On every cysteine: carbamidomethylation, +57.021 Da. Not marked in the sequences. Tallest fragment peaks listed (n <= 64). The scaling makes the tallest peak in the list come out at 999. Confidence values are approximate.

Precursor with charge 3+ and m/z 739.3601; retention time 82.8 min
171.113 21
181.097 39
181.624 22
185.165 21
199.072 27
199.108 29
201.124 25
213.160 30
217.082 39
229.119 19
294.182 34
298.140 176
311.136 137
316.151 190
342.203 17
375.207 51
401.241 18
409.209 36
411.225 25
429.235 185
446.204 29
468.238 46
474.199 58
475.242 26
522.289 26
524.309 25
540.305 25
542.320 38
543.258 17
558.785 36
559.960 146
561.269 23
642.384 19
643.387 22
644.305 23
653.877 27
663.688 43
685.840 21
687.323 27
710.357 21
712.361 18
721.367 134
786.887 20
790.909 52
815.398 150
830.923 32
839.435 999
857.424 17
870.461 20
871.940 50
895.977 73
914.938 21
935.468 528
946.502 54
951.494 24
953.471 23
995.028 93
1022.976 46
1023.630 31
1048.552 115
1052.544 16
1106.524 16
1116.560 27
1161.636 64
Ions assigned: 475.242 is y3+, 687.323 is y5+, 1116.560 is y9+, 558.785 is y9++, 721.367 is y12++, 786.887 is y13++, 815.398 is y14++, 871.940 is y15++, 953.471 is y16++, 311.136 is b3+, 474.199 is b4+, 644.305 is b6+, 712.361 is y12-H2O++, 446.204 is a4+
Likeliest peptide: [Gln->pyro-Glu]-QAQYLGMPIDGPFKPDHYR
Assignment confidence: 90%
Next best: -
Theoretical neutral mass: 2215.0521 Da
Precursor error: +2.9 ppm
Intensity explained: 17%
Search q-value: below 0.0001
Taxon: Cricetulus griseus
Observed mass: 2215.058 Da
Order not shown by the fragments: Q1-Q3, P8-D10, G11-K14, P15-D16, H17-R19
Looks chimeric with: DTVLLPQTSFPMK, 2+, precursor 738.89. Ions: 217.082 is b2+, 316.151 is b3+, 375.207 is y3+, 429.235 is b4+, 542.320 is b5+, 710.357 is y6+, 935.468 is y8+, 1048.552 is y9+, 1161.636 is y10+

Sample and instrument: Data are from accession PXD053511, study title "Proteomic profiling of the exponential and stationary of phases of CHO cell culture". Organism: Cricetulus griseus. Sample conditions: strain: CHO-K1GS (non-antibody producing); material: cell pellet; medium: CD FortiCHO with 4 mM L-glutamine; treatment: cycloheximide before harvest; dose: 100 µg/ml for 5 min; time: 96 h (exponential phase). The proteins underwent trypsin digestion. Acquisition details: instrument Orbitrap Eclipse, fragmentation HCD.